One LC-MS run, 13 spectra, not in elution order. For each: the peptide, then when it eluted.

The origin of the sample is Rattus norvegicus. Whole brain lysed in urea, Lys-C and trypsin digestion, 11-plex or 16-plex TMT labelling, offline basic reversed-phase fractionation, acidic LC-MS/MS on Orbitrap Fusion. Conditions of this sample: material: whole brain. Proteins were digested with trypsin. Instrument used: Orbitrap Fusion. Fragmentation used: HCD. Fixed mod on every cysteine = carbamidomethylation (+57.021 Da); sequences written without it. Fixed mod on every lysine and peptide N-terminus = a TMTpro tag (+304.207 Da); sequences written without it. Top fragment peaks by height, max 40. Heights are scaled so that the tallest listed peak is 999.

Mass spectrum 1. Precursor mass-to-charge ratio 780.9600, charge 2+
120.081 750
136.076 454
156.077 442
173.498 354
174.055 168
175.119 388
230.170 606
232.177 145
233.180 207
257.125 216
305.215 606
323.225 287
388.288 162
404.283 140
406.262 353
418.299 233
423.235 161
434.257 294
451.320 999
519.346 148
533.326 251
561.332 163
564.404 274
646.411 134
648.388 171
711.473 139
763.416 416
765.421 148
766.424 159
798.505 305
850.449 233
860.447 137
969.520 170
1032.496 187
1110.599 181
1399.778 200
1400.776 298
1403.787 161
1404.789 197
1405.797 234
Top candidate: TLEDSFLK (confidence 99%)
Matched peaks: 120.08 immonium F, 305.22 intact tag, 406.26 b_1, 451.32 y_1, 519.35 b_2, 564.40 y_2, 648.39 b_3, 711.47 y_3, 763.42 b_4, 798.51 y_4, 850.45 b_5, 1110.60 b_7
Retention time: 71.8 min

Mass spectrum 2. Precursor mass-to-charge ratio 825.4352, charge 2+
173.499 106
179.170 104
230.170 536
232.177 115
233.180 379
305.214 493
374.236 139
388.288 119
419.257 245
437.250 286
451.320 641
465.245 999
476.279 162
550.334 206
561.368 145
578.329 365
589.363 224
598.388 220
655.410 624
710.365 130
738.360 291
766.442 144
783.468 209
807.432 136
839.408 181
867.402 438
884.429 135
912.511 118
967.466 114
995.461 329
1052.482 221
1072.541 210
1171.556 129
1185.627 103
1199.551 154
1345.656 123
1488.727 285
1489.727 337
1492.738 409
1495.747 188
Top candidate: CICEQGFK (confidence 99%)
Matched peaks: 305.21 intact tag, 437.25 a_1, 451.32 y_1, 465.25 b_1, 550.33 a_2, 578.33 b_2, 598.39 y_2, 655.41 y_3, 710.37 a_3, 738.36 b_3, 766.44 y_4-NH3, 783.47 y_4, 839.41 a_4, 867.40 b_4, 912.51 y_5, 967.47 a_5, 995.46 b_5, 1052.48 b_6, 1072.54 y_6, 1171.56 a_7, 1185.63 y_7, 1199.55 b_7
Retention time: 41.7 min

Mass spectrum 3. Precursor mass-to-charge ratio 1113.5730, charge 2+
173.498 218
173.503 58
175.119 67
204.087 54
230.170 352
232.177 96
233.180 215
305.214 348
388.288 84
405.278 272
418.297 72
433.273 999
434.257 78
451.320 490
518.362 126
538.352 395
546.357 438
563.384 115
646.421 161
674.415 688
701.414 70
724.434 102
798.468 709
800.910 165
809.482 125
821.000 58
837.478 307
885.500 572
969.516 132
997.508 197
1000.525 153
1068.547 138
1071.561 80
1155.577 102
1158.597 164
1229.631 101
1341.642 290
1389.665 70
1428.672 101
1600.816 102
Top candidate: QLQYCASADSPYSK (confidence 99%)
Matched peaks: 305.21 intact tag, 405.28 a_1, 433.27 b_1, 451.32 y_1, 518.36 a_2, 538.35 y_2, 546.36 b_2, 646.42 a_3, 674.42 b_3, 701.41 y_3, 798.47 y_4, 809.48 a_4, 837.48 b_4, 885.50 y_5, 969.52 a_5, 997.51 b_5, 1000.53 y_6, 1068.55 b_6, 1071.56 y_7, 1155.58 b_7, 1158.60 y_8, 1229.63 y_9, 1341.64 b_9, 1389.67 y_10, 1428.67 b_10
Retention time: 46.1 min

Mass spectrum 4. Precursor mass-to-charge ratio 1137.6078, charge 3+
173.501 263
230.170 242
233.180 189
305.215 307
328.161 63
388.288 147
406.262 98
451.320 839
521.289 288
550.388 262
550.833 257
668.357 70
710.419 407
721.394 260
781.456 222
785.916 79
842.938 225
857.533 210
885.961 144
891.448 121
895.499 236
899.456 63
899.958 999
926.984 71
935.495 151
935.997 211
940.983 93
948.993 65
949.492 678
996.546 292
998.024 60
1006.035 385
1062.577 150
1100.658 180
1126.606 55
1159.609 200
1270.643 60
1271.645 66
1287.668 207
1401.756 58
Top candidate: TDFKPEDENNVLIQYTNACVK (confidence 99%)
Matched peaks: 305.22 intact tag, 328.16 int(NNV), 406.26 b_1, 451.32 y_1, 521.29 b_2, 550.39 y_2, 550.83 b_4++, 668.36 b_3, 710.42 y_3, 721.39 b_7++, 781.46 y_4, 785.92 b_8++, 842.94 b_9++, 891.45 b_10-NH3++, 895.50 y_5, 899.96 b_10++, 940.98 b_11-NH3++, 949.49 b_11++, 996.55 y_6, 1006.04 b_12++, 1062.58 b_13++, 1100.66 b_4, 1126.61 b_14++, 1159.61 y_7, 1270.64 y_8-NH3, 1271.65 y_8-NH3 isotope, 1287.67 y_8
Retention time: 82.8 min

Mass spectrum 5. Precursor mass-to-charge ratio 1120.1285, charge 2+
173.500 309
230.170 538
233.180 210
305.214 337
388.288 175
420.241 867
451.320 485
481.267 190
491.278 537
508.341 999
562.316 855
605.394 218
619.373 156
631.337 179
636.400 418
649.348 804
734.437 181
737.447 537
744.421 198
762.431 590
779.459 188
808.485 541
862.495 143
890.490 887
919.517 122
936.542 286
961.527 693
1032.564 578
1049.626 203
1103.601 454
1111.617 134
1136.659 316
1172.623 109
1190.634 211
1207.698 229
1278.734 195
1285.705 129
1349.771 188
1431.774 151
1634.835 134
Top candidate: DAASLQAAASLQATQGK (confidence 99%)
Matched peaks: 305.21 intact tag, 420.24 b_1, 451.32 y_1, 491.28 b_2, 508.34 y_2, 562.32 b_3, 619.37 y_3-NH3, 631.34 b_4-H2O, 636.40 y_3, 649.35 b_4, 734.44 a_5, 737.45 y_4, 744.42 b_5-H2O, 762.43 b_5, 808.49 y_5, 862.50 a_6, 890.49 b_6, 919.52 y_6-NH3, 936.54 y_6, 961.53 b_7, 1032.56 b_8, 1049.63 y_7, 1103.60 b_9, 1111.62 precursor-NH3++, 1136.66 y_8, 1172.62 b_10-H2O, 1190.63 b_10, 1207.70 y_9, 1278.73 y_10, 1285.71 b_11-H2O, 1349.77 y_11, 1431.77 b_12
Retention time: 59.2 min

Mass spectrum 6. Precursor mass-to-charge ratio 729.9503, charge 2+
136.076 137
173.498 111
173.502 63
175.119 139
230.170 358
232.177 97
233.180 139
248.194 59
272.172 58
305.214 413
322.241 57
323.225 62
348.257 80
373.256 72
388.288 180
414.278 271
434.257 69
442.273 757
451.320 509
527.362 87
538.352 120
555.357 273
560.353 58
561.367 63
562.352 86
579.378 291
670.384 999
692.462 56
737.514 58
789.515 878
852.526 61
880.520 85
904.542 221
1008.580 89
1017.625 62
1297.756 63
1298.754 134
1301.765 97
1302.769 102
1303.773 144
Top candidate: HIDPIQK (confidence 99%)
Matched peaks: 305.21 intact tag, 414.28 a_1, 442.27 b_1, 451.32 y_1, 527.36 a_2, 555.36 b_2, 561.37 y_2-H2O, 562.35 y_2-NH3, 579.38 y_2, 670.38 b_3, 692.46 y_3, 789.52 y_4, 852.53 a_5, 880.52 b_5, 904.54 y_5, 1008.58 b_6, 1017.63 y_6
Retention time: 33.5 min

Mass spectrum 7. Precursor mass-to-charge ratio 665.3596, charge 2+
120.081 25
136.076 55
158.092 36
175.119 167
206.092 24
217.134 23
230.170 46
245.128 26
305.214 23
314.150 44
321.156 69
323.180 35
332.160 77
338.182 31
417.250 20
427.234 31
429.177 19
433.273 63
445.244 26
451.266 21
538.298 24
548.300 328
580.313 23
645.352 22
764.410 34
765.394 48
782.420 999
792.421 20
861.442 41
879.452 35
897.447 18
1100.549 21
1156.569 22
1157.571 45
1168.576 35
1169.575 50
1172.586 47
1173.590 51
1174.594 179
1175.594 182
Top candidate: QDPSFLYR (confidence 95%)
Matched peaks: 120.08 immonium F, 136.08 immonium Y, 158.09 y_1-NH3, 175.12 y_1, 305.21 intact tag, 314.15 int(PSF-H2O), 321.16 y_2-NH3, 332.16 int(PSF), 338.18 y_2, 433.27 b_1, 445.24 int(PSFL), 451.27 y_3, 548.30 b_2, 645.35 b_3, 764.41 y_6-H2O, 765.39 y_6-NH3, 782.42 y_6, 861.44 b_5-H2O, 879.45 b_5, 897.45 y_7
Retention time: 57.4 min

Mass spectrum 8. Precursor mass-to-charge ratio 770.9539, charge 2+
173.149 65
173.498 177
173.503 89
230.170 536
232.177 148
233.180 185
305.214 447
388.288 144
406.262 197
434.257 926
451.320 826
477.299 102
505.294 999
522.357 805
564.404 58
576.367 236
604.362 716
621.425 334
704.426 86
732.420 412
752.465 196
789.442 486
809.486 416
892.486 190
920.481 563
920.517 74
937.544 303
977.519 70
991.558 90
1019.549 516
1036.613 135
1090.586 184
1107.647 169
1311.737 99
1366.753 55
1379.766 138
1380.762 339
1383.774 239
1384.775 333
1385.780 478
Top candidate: EAVQGMVAK (confidence 99%)
Matched peaks: 305.21 intact tag, 406.26 a_1, 434.26 b_1, 451.32 y_1, 477.30 a_2, 505.29 b_2, 522.36 y_2, 576.37 a_3, 604.36 b_3, 621.43 y_3, 704.43 a_4, 732.42 b_4, 752.47 y_4, 789.44 b_5, 809.49 y_5, 892.49 a_6, 920.48 b_6, 920.52 y_6-NH3, 937.54 y_6, 991.56 a_7, 1019.55 b_7, 1036.61 y_7, 1090.59 b_8, 1107.65 y_8
Retention time: 41.1 min

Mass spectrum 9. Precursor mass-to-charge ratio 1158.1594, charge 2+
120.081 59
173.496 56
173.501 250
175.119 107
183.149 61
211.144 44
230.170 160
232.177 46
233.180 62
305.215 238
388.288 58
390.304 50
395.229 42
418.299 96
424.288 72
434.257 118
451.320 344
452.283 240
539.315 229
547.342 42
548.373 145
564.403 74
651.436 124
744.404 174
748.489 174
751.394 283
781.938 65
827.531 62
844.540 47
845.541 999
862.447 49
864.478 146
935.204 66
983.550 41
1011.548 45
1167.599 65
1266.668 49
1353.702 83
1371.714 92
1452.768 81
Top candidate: FSPDIFSSVSVPPSLK (confidence 99%)
Matched peaks: 120.08 immonium F, 305.22 intact tag, 395.23 int(PPSL), 424.29 a_1, 451.32 y_1, 452.28 b_1, 539.32 b_2, 564.40 y_2, 651.44 y_3, 748.49 y_4, 751.39 b_4, 827.53 y_5-H2O, 845.54 y_5, 864.48 b_5, 983.55 a_6, 1011.55 b_6, 1167.60 b_8-H2O, 1266.67 b_9-H2O, 1353.70 b_10-H2O, 1371.71 b_10, 1452.77 b_11-H2O
Retention time: 95.1 min

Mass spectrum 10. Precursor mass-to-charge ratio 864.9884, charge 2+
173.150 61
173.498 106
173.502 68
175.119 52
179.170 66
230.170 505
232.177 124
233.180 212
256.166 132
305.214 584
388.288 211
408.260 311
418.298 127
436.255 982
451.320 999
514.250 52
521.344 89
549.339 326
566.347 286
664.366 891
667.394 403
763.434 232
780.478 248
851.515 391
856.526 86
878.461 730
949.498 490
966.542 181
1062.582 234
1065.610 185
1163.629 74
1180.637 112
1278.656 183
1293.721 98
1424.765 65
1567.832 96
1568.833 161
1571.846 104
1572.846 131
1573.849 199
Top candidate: MIDVDALTDK (confidence 99%)
Matched peaks: 305.21 intact tag, 408.26 a_1, 436.26 b_1, 451.32 y_1, 521.34 a_2, 549.34 b_2, 566.35 y_2, 664.37 b_3, 667.39 y_3, 763.43 b_4, 780.48 y_4, 851.52 y_5, 878.46 b_5, 949.50 b_6, 966.54 y_6, 1062.58 b_7, 1065.61 y_7, 1163.63 b_8, 1180.64 y_8, 1278.66 b_9, 1293.72 y_9
Retention time: 82.4 min

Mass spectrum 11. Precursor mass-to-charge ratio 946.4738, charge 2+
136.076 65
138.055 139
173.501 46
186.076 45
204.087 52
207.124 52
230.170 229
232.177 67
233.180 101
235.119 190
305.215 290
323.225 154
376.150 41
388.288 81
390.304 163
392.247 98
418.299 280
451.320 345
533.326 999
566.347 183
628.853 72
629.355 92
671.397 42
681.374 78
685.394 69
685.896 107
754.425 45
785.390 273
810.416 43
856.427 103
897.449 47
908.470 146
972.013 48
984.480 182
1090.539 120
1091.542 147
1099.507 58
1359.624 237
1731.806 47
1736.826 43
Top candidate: LDPYDSSEDDK (confidence 99%)
Matched peaks: 136.08 immonium Y, 305.22 intact tag, 376.15 int(DPY), 390.30 a_1, 418.30 b_1, 451.32 y_1, 533.33 b_2, 566.35 y_2, 681.37 y_3, 810.42 y_4, 897.45 y_5, 908.47 b_5, 984.48 y_6, 1099.51 y_7, 1359.62 y_9
Retention time: 41.4 min

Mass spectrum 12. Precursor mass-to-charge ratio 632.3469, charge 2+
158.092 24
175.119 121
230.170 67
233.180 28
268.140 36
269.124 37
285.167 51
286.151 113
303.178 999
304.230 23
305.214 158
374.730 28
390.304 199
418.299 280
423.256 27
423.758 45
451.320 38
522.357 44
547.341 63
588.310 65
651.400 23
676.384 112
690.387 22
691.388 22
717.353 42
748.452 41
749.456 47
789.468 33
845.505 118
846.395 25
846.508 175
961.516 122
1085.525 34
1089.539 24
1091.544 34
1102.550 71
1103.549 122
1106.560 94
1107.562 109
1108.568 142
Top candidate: LEELGDQR (confidence 99%)
Matched peaks: 158.09 y_1-NH3, 175.12 y_1, 285.17 y_2-H2O, 286.15 y_2-NH3, 303.18 y_2, 305.21 intact tag, 390.30 a_1, 418.30 b_1, 547.34 b_2, 588.31 y_5, 676.38 b_3, 717.35 y_6, 789.47 b_4, 846.40 y_7, 961.52 b_6
Retention time: 34.6 min

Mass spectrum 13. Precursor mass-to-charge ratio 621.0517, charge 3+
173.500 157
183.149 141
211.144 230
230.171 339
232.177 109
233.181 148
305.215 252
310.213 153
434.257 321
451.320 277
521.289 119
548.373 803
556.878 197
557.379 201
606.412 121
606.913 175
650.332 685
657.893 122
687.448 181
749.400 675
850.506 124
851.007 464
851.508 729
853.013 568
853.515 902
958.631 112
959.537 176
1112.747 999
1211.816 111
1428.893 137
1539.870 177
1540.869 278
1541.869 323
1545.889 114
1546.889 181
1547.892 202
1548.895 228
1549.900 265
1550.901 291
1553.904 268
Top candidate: ESEVPLVVRPK (confidence 99%)
Matched peaks: 305.22 intact tag, 310.21 int(VPL), 434.26 b_1, 451.32 y_1, 521.29 b_2, 548.37 y_2, 556.88 y_7++, 557.38 y_7++ isotope, 606.41 y_8++, 606.91 y_8++ isotope, 650.33 b_3, 687.45 y_3-NH3, 749.40 b_4, 959.54 b_6, 1112.75 y_7, 1211.82 y_8
Retention time: 52.5 min